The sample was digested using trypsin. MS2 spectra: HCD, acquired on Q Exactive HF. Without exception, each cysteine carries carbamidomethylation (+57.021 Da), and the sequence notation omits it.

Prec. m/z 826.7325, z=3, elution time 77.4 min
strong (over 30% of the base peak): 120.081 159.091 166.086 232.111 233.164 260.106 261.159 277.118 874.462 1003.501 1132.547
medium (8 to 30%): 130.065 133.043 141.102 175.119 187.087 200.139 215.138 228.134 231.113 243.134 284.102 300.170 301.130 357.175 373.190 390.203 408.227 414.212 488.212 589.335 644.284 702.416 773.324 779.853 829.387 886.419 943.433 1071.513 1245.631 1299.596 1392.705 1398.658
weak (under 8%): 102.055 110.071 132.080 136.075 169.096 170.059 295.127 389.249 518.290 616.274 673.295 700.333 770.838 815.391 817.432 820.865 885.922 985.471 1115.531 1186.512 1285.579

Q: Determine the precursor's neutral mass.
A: Mass (neutral) 2477.176 Da, computed as (m/z − 1.00728) × 3.

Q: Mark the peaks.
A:
| m/z | ion |
|---|---|
| 166.086 | y1 +F |
| 295.127 | y2 +E |
| 260.106 | b2 +CV |
| 373.190 | b3 +L |
| 488.212 | b4 +D |
| 616.274 | b5 +Q |
| 673.295 | b6 +G |
| 1071.513 | b9 +IER |
| 779.853 | b14++ |
| 829.387 | b15++ +V |
| 885.922 | b16++ +L |
| 277.118 | y2-H2O |
| 390.203 | y3-H2O |
| 770.838 | b14-H2O++ |
| 820.865 | b15-NH3++ |
| 133.043 | a1 |
| 232.111 | a2 |
| 200.139 | internal NL-CO |
| 215.138 | internal IE-CO |
| 228.134 | internal NL |
| 243.134 | internal IE |
| 300.170 | internal LW |
| 301.130 | internal WN |
| 357.175 | internal LDQ |
| 414.212 | internal LWN |
| 102.055 | E immonium |
| 120.081 | F immonium |
| 159.091 | W immonium |
| 886.419 | b16++ isotope |

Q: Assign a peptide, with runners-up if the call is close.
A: CVLDQGIERPSMGDVLWNLEF
Estimated confidence: near certain
Also possible: nothing close

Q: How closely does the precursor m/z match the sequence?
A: Theory gives m/z 826.7312; the error is then +1.5 ppm.

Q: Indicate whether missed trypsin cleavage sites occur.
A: No missed sites.